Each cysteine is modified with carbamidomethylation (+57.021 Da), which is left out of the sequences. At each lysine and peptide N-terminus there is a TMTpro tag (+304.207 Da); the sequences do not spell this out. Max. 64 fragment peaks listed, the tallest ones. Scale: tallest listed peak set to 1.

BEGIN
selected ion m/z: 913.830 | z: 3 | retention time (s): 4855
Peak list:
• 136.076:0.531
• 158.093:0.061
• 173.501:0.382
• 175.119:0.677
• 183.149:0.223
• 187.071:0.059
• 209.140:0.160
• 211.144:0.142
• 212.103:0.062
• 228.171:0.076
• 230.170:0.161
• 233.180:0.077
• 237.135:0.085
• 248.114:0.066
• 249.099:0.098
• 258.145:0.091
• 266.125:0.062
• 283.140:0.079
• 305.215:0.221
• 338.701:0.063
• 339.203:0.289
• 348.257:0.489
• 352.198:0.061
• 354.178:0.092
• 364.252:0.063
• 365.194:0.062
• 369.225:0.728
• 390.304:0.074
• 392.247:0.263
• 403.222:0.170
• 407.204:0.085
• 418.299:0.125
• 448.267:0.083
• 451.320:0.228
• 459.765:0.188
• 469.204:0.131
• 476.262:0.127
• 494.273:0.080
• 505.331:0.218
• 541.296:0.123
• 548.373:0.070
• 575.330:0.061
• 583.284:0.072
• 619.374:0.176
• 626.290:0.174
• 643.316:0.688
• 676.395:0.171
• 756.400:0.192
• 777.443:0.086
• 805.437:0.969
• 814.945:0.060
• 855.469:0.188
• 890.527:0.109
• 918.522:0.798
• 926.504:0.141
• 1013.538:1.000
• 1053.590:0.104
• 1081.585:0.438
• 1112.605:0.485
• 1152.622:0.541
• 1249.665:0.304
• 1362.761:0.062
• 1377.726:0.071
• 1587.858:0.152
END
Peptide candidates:
1. SINGELYAPLQHVSAVLPGGAADR 0.99
Modified residues: only the fixed ones | Elemental formula: C115[13C]7H196N32[15N]2O37 | Monoisotopic mass: 2738.4676 Da | Backbone bonds with an ion: 17 of 23 | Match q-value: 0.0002 | From protein: Sorting nexin-27 (Snx27, Q8K4V4) | Residues: 67-90 | Measured neutral mass: 2738.468 Da | Order not shown by the fragments: Q11-H12, P18-D23
Annotated peaks:
136.076 → immonium Y
158.093 → y1-NH3
175.119 → y1
183.149 → int. PL-CO
187.071 → int. GE
209.140 → int. HV-CO
211.144 → int. PL
212.103 → int. PGG
237.135 → int. HV
258.145 → int. VSA
266.125 → int. QH
283.140 → int. PGGA
305.215 → intact tag
339.203 → int. PLQ
354.178 → int. PGGAA
364.252 → a1
365.194 → int. QHV
392.247 → b1
469.204 → int. PGGAAD
476.262 → int. PLQH
505.331 → b2
575.330 → int. PLQHV
619.374 → b3
626.290 → y7-NH3
643.316 → y7
676.395 → b4
756.400 → y8
777.443 → a5
805.437 → b5
855.469 → y9
890.527 → a6
918.522 → b6
926.504 → y10
1013.538 → y11
1053.590 → a7
1081.585 → b7
1112.605 → y12
1152.622 → b8
1249.665 → b9
1362.761 → b10
1377.726 → y14
1587.858 → y16

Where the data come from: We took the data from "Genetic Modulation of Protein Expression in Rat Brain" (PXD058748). Derived from Rattus norvegicus. The peptides result from digestion with trypsin. How were the spectra acquired? On Orbitrap Fusion, using HCD.